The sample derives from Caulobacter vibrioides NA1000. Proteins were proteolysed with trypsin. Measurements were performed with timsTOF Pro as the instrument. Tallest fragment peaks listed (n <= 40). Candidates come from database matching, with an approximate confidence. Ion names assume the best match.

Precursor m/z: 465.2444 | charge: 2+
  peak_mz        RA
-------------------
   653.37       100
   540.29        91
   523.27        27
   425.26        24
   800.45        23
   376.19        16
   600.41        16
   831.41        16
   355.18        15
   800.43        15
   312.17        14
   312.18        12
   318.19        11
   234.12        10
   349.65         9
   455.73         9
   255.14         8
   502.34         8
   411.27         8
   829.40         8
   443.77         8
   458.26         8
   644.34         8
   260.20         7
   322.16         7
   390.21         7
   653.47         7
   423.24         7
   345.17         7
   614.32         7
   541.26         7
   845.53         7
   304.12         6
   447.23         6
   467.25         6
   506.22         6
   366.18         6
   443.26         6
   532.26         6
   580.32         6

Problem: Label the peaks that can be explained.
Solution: 312.18: y2, 425.26: y3, 540.29: y4, 653.37: y5, 800.45: y6, 523.27: y4-NH3, 318.19: y5-H2O++, 366.18: int DLH

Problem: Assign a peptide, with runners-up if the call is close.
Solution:
1. [Acetyl]-SFLDLHR, 98%